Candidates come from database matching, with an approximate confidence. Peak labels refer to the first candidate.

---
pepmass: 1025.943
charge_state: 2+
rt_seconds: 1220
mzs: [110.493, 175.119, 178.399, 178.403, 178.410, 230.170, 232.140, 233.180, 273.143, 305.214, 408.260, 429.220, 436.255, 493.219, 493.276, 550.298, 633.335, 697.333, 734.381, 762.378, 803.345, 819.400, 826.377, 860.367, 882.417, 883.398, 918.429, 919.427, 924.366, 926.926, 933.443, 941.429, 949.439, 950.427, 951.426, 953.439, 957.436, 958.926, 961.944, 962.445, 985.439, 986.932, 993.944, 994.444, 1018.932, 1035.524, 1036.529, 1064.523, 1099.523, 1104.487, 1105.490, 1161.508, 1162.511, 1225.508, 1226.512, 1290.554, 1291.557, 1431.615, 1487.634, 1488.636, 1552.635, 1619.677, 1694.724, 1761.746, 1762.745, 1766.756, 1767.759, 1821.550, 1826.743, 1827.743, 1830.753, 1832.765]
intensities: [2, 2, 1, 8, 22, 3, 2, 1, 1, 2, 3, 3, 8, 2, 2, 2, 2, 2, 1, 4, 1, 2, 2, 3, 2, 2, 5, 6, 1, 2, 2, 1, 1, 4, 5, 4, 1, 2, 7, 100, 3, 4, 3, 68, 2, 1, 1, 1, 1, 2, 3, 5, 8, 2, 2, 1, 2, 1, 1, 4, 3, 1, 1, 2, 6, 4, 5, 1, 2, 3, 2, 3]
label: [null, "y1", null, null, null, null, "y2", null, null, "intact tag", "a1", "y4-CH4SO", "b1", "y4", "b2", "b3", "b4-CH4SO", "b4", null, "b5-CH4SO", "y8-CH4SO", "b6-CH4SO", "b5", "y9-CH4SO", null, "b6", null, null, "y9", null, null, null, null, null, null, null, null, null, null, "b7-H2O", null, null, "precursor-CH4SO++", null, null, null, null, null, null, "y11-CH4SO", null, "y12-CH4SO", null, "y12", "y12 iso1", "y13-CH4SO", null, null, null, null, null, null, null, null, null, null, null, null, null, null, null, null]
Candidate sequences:
- [TMTpro]-MGGM[Oxidation]EGPFGGGMENM[Oxidation]GR 0.95
Formula: C76[13C]7H132N22[15N]2O28S4
Theoretical neutral mass: 2049.8701 Da
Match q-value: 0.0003
Observed mass: 2049.871 Da
Residues whose order the peaks leave open: P7-F8, G9-E13, N14-M15

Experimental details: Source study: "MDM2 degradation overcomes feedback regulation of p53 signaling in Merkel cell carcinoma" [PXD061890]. Origin (species): Homo sapiens. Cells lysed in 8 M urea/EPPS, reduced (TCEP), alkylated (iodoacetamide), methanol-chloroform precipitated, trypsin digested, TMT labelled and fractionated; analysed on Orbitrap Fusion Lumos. The digest was prepared with trypsin. The instrument was Orbitrap Fusion Lumos, and the fragmentation method was HCD.